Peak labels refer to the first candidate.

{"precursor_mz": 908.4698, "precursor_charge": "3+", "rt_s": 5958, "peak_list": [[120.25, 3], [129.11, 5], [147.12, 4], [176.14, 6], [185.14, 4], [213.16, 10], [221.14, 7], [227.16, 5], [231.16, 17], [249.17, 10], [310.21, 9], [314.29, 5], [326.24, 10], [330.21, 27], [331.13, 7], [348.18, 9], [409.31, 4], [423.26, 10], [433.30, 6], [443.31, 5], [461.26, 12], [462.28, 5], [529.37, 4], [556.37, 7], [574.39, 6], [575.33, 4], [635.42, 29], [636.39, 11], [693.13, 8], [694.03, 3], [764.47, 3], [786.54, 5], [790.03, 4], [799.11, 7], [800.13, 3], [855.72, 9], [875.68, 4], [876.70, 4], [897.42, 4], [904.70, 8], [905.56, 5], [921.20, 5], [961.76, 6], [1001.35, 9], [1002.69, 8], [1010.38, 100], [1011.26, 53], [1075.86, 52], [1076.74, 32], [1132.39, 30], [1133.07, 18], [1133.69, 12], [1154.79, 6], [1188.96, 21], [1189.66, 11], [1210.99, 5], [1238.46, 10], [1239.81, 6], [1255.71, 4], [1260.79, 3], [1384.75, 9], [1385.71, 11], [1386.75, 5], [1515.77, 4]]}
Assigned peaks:
| m/z | ion |
|---|---|
| 129.11 | y1-H2O |
| 147.12 | y1 |
| 221.14 | a2 |
| 231.16 | b2-H2O |
| 249.17 | b2 |
| 310.21 | y2 |
| 330.21 | b3-H2O |
| 348.18 | b3 |
| 423.26 | y3 |
| 433.30 | a4 |
| 443.31 | b4-H2O |
| 461.26 | b4 |
| 462.28 | b4 isotope |
| 556.37 | b5-H2O |
| 574.39 | b5 |
| 635.42 | y5 |
| 636.39 | y5 isotope |
| 764.47 | y6 |
| 786.54 | b14++ |
| 904.70 | y16++ |
| 961.76 | y17++ |
| 1010.38 | y18++ |
| 1075.86 | y19++ |
| 1132.39 | y20++ |
| 1188.96 | y21++ |
| 1238.46 | y22++ |
Candidate: FTVLLMPNGPMRITSGPFEPDLYK
How sure: 0.99
Not ruled out: nothing close
Modified residues: none
Molecular formula: C126H195N29O34S2
Monoisotopic mass: 2722.3863 Da
Explained intensity: 57%
Backbone bonds with an ion: 13 of 23
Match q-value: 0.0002
Organism: Homo sapiens

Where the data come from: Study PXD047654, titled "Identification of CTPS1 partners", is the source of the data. The sample under study is from Homo sapiens. Experimental condition: strain: HEK293T; material: cells; extract: GFP-Trap immunoprecipitate, on-bead tryptic digest. Enzymatic digestion was performed using trypsin. Fragment spectra were generated by HCD and measured on Orbitrap Fusion. Fragment m/z values are accurate only to about 0.5.